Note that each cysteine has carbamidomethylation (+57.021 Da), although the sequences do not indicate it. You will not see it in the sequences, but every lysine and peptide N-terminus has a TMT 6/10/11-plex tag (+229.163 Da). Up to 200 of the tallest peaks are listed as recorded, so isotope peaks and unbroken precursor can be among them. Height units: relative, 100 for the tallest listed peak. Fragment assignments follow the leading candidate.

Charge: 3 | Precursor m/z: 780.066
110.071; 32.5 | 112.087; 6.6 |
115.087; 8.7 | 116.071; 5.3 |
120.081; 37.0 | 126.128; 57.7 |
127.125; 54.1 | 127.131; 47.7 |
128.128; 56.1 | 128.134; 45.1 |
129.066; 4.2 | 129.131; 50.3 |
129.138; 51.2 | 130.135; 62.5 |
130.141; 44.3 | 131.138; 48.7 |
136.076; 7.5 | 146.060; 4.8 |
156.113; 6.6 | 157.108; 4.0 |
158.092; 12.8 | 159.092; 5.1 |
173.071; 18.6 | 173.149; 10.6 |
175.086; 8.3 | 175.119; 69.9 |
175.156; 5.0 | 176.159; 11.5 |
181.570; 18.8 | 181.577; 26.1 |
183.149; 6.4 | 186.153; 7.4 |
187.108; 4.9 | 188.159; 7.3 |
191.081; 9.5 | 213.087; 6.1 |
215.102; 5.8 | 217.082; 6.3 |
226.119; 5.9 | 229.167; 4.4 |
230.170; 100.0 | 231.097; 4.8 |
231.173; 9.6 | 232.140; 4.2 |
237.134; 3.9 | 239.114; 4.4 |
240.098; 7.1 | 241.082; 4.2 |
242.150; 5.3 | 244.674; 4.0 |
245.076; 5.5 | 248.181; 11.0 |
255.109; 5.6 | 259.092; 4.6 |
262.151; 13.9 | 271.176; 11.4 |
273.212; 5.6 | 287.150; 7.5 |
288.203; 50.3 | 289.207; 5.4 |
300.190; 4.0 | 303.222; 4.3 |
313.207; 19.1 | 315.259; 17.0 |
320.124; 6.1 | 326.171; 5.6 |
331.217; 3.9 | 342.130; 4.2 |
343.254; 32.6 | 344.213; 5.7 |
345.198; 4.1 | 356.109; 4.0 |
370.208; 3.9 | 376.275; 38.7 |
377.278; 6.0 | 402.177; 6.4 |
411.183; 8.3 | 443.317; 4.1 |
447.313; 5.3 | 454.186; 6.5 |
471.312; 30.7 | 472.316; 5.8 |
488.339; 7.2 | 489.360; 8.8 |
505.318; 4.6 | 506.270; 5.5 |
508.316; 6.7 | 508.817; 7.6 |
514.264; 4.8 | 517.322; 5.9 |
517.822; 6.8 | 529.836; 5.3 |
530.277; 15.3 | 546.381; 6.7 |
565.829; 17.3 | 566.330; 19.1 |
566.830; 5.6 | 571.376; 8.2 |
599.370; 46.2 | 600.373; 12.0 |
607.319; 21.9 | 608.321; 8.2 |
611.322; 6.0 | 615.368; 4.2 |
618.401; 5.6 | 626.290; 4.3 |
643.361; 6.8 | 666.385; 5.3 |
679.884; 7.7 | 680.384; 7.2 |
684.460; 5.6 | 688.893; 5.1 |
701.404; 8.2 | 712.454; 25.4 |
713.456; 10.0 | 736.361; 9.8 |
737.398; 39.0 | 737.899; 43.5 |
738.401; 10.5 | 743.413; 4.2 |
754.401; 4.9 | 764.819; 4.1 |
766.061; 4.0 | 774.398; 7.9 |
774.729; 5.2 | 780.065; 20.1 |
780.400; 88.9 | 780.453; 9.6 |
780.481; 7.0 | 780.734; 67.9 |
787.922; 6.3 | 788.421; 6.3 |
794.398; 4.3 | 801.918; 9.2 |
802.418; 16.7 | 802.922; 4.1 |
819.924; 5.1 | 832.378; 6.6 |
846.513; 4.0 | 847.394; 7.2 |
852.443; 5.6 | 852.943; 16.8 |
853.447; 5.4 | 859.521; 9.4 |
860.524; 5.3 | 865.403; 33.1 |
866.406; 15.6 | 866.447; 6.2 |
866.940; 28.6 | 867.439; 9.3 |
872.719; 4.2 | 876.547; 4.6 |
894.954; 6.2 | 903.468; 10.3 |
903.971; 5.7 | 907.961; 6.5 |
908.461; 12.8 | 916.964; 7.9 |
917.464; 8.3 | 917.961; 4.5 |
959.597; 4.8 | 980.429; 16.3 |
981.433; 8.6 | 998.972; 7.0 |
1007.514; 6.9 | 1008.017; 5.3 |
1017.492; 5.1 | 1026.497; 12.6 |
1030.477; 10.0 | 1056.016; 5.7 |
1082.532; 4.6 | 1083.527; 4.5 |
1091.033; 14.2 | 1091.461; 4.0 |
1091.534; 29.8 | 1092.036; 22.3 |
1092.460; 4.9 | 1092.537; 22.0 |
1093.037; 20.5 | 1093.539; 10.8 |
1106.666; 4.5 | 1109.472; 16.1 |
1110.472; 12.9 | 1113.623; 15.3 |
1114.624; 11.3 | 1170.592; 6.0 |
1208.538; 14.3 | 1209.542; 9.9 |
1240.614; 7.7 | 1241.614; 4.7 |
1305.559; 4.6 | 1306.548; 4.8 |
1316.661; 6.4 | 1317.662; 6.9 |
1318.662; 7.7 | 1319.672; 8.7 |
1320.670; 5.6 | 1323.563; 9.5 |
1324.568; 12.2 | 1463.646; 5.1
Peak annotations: 230.170 tag ion, 175.119 y1, 130.135 reporter, 126.128 reporter, 128.128 reporter, 127.125 reporter, 129.138 reporter, 129.131 reporter, 288.203 y2, 131.138 reporter, 127.131 reporter, 599.370 b3, 128.134 reporter, 130.141 reporter, 737.899 b10++ 13C, 737.398 b10++, 120.081 immonium F, 865.403 y6, 343.254 b1, 471.312 b2, 712.454 b4, 607.319 y4, 780.065 precursor+++, 566.330 b7++ 13C, 565.829 b7++, 315.259 a1, 802.418 b11++ 13C, 980.429 y7, 1109.472 y8, 866.406 y6 13C, 1113.623 b7-NH3, 1208.538 y9, 1110.472 y8 13C, 158.092 y1-NH3, 908.461 b13-H2O++ 13C, 1324.568 y10 13C, 600.373 b3 13C, 271.176 y2-NH3, 1114.624 b7-NH3 13C, 738.401 b10++ 13C2, 713.456 b4 13C, 1209.542 y9 13C, 736.361 y5, 231.173 tag ion 13C, 1323.563 y10, 859.521 b5, 801.918 b11++, 981.433 y7 13C, 917.464 b13++ 13C, 571.376 a3, 608.321 y4 13C, 774.398 precursor-NH3+++, 916.964 b13++, 679.884 b9++, 508.817 b6++ 13C, 847.394 y6-H2O, 680.384 b9++ 13C, 508.316 b6++, 112.087 immonium R-NH3, 907.961 b13-H2O++, 217.082 int. ED-CO, 866.447 b12++, 213.087 int. ET-H2O, 320.124 int. TW(+31.99), 472.316 b2 13C, 215.102 int. DV, 566.830 b7++ 13C2, 684.460 a4, 245.076 int. ED, 506.270 y3, 289.207 y2 13C, 860.524 b5 13C, 242.150 int. QL, 774.729 precursor-NH3+++ 13C, 1017.492 b14-NH3++, 159.092 immonium W, 187.108 int. DV-CO, 1092.460 y8-H2O 13C, 1306.548 y10-NH3, 231.097 int. ET, 1305.559 y10-H2O, 259.092 int. EE, 1082.532 b15++, 917.961 b13++ 13C2, 241.082 int. EE-H2O, 615.368 b8++, 443.317 a2, 802.922 b11++ 13C2, 157.108 y1-H2O, 1091.461 y8-H2O, 370.208 int. QQL
Top candidate: LQQLFRDVEDEETW(+31.99)IR
Estimated probability: 90%
PTMs: dioxidation on W14
Formula: C100[13C]4H161N26[15N]O34
Bond coverage: 15 of 15
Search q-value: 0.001
From protein: Spectrin alpha chain, non-erythrocytic 1 (Sptan1, P16546)
Position in protein: 786-801

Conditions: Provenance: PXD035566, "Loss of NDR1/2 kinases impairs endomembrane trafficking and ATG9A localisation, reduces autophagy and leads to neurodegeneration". organism=Mus musculus. Conditions of this sample: strain: C57BL/6J background; material: hippocampus; time: postnatal day 20; extract: total proteome (phospho-enrichment flow-through), high-pH reversed-phase fraction; tmt mix: 5 control and 5 Ndr1/2 double knockout hippocampi; fraction: high-pH fraction 4. enzyme=trypsin. Spectra from Orbitrap Eclipse, fragmentation method HCD.